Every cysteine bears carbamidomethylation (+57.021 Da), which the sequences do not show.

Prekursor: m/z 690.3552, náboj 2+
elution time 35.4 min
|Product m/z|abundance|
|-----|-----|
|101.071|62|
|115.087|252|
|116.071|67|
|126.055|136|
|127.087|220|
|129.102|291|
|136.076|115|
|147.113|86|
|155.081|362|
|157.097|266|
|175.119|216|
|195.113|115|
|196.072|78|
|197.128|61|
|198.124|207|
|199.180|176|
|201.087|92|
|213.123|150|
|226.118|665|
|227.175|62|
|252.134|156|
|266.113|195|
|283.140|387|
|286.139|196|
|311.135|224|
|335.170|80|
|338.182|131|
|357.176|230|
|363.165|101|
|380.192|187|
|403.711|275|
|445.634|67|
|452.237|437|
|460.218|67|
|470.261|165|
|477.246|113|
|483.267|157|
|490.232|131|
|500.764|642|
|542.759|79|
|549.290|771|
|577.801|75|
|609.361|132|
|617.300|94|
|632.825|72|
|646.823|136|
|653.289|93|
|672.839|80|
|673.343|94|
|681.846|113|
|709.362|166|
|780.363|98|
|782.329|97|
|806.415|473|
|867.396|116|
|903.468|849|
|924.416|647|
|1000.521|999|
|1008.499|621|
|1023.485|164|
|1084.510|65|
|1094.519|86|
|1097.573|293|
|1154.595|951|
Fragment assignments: [(101.07, "imm. Q"), (116.07, "y_1"), (127.09, "int(GP-CO)"), (155.08, "int(GP)"), (195.11, "y_2-H2O"), (198.12, "a_2"), (213.12, "y_2"), (226.12, "b_2"), (252.13, "int(GPP)"), (266.11, "b_3-NH3"), (283.14, "b_3"), (363.17, "b_4-NH3"), (380.19, "b_4"), (403.71, "y_8²⁺"), (452.24, "y_9²⁺"), (460.22, "b_5-NH3"), (477.25, "b_5"), (483.27, "y_5"), (500.76, "y_10²⁺"), (549.29, "y_11²⁺"), (577.80, "y_12²⁺"), (632.83, "b_13²⁺"), (681.85, "p-NH3²⁺"), (709.36, "y_7"), (806.42, "y_8"), (903.47, "y_9"), (1000.52, "y_10"), (1097.57, "y_11"), (1154.60, "y_12")]
First choice: PQGPPPPPQ[+0.9840]GGRPP
Reliability: near certain, 99%
Other candidates: n/a
Mods: deamidation on Q9
Molecular formula: C62H94N18O18
Precursor error: -2.5 ppm
Explained intensity: 62%
Source protein: Basic salivary proline-rich protein 4 (PRB4, P10163)
Species: Homo sapiens

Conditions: Organism(s): Homo sapiens. Sample conditions: material: saliva; clinical group: healthy; fraction: 6. Fragmentation = HCD.